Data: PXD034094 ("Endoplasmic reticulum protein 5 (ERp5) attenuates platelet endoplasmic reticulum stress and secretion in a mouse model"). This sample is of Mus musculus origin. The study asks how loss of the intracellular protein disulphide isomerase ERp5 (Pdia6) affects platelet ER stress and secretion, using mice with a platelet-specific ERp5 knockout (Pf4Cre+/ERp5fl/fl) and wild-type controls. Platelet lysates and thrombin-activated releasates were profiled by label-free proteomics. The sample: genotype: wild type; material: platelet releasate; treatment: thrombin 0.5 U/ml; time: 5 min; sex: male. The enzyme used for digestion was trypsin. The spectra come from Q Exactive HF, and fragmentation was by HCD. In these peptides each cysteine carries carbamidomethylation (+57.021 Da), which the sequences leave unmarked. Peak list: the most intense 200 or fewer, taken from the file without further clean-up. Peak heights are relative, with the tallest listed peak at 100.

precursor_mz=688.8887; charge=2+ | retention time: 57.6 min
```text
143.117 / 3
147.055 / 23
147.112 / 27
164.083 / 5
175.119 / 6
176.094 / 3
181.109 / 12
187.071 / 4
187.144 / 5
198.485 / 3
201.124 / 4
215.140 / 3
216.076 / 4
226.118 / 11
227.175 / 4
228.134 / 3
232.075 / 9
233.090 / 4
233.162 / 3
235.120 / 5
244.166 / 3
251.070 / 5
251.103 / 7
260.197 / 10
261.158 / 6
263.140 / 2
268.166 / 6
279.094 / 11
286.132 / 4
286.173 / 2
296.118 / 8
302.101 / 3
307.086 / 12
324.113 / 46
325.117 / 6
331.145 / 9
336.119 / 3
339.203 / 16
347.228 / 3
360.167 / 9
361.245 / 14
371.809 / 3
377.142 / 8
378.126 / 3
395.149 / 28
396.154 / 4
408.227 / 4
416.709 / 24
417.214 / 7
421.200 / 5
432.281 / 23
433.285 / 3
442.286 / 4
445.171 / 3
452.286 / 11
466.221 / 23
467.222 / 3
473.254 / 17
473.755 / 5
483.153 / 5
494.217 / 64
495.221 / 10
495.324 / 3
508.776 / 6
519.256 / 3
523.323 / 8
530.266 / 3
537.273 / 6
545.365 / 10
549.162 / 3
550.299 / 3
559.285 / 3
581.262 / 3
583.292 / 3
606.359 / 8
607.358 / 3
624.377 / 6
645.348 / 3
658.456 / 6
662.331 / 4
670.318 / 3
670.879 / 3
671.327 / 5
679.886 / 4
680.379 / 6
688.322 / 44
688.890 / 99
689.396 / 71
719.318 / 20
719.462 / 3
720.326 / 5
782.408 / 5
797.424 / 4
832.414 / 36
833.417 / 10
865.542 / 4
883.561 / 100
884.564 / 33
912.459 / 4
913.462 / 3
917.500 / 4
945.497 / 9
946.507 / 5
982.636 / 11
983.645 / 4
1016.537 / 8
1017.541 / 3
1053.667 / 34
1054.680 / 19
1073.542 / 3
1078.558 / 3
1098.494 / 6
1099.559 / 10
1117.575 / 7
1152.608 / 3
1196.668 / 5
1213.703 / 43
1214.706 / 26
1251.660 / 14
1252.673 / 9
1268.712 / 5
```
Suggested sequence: (+26.02)-HCAVPQLIATLK (likely)
Measured neutral mass: 1375.763 Da
Matched peaks:
* 147.11 = y1
* 260.20 = y2
* 361.25 = y3
* 432.28 = y4
* 545.37 = y5
* 658.46 = y6
* 883.56 = y8
* 442.29 = y8^2+
* 982.64 = y9
* 1053.67 = y10
* 1213.70 = y11
* 164.08 = b1
* 324.11 = b2
* 395.15 = b3
* 494.22 = b4
* 719.32 = b6
* 360.17 = b6^2+
* 832.41 = b7
* 416.71 = b7^2+
* 945.50 = b8
* 473.25 = b8^2+
* 1016.54 = b9
* 508.78 = b9^2+
* 1117.58 = b10
* 865.54 = y8-H2O
* 1196.67 = y11-NH3
* 377.14 = b3-H2O
* 1099.56 = b10-H2O
* 296.12 = a2
* 466.22 = a4
* 917.50 = a8
* 679.89 = parent-H2O^2+
* 680.38 = parent-NH3^2+
* 688.89 = parent^2+
* 187.14 = internal TL-CO
* 215.14 = internal TL
* 226.12 = internal PQ
* 227.18 = internal LI
* 232.08 = internal CA
* 268.17 = internal AVP
* 286.17 = internal IAT
* 331.15 = internal CAV
* 339.20 = internal PQL
* 452.29 = internal PQLI
* 523.32 = internal PQLIA
* 325.12 = b2 isotope
* 396.15 = b3 isotope
* 417.21 = b7^2+ isotope
* 433.29 = y4 isotope
* 467.22 = a4 isotope
* 473.76 = b8^2+ isotope
* 495.22 = b4 isotope
* 689.40 = parent^2+ isotope
* 720.33 = b6 isotope
* 833.42 = b7 isotope
* 884.56 = y8 isotope
* 946.51 = b8 isotope
* 983.65 = y9 isotope
* 1017.54 = b9 isotope
* 1214.71 = y11 isotope